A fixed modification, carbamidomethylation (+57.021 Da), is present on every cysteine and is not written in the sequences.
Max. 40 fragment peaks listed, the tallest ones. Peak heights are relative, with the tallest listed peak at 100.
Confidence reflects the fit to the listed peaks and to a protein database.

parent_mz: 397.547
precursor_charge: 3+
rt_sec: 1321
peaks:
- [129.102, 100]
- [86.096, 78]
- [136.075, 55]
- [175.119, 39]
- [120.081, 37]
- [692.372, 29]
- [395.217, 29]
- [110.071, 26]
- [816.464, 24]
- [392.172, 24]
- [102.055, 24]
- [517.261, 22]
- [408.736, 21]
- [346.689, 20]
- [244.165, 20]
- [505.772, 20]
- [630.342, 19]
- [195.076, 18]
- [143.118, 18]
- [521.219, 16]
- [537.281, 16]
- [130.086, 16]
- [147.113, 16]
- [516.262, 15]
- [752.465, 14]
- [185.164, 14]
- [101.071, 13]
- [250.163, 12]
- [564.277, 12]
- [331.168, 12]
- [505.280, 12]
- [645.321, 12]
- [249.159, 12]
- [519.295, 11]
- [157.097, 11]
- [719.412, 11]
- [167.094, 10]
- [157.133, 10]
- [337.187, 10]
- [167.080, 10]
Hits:
1. VQM[+15.9949]PSLKM[+15.9949]PK (very strong)
Mods: oxidation on M3 and oxidation on M8
Calculated monoisotopic mass: 1189.6199 Da
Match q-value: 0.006
Source protein: AHNAK nucleoprotein 2 (Ahnak2, A0A7N9VR94)
Labelled peaks: 86.096 [imm L/I], 101.071 [imm Q], 129.102 [y1-18], 130.086 [y1-17], 147.113 [y1], 244.165 [y2], 408.736 [y7^2], 519.295 [y4], 537.281 [y9-18^2], 719.412 [y6], 752.465 [y7-64], 816.464 [y7]

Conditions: The sample originates from Mus musculus. Conditions of this sample: material: keratinocytes; genotype: Cre-inducible TurboID-MAP3K1 transgenic. The protein sample was treated with trypsin for digestion. Mass spectrometer Orbitrap Eclipse, fragmentation HCD.